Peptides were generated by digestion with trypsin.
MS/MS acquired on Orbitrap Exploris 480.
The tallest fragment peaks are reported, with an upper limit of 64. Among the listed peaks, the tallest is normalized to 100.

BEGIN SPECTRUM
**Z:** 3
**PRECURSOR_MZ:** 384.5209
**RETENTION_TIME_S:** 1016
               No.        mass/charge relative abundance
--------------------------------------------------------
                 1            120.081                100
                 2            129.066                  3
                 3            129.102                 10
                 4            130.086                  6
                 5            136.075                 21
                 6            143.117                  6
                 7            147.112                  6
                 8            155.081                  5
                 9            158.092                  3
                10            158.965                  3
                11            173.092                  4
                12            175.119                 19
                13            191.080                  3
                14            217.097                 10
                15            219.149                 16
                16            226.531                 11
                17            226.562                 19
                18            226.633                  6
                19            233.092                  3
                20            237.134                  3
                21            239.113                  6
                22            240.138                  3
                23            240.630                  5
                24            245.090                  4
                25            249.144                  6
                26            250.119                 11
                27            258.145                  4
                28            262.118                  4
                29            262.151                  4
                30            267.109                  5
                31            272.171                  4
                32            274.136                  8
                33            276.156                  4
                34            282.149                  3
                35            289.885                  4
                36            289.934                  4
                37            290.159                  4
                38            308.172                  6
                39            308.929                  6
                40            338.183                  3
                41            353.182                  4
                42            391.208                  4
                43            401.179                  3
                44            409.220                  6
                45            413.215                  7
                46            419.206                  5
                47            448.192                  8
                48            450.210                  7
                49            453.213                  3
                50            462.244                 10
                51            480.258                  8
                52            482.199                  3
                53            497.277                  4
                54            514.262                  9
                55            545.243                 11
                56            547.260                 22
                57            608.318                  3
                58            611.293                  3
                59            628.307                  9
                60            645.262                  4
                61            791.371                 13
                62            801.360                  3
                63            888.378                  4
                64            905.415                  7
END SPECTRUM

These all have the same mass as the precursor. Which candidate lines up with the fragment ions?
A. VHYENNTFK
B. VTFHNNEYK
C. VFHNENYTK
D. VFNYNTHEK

Option D.

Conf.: 0.99
Marked peaks:
y1	147.11
y2	276.16
y3	413.22
y4	514.26
y5	628.31
y6	791.37
y7	905.42
y7^2	453.21
y1-H2O	129.10
y1-NH3	130.09
y2-H2O	258.15
y7-NH3	888.38
a2	219.15
int TH	239.11
int FN	262.12
int HE	267.11
int NTHE	482.20
immonium F	120.08
immonium Y	136.08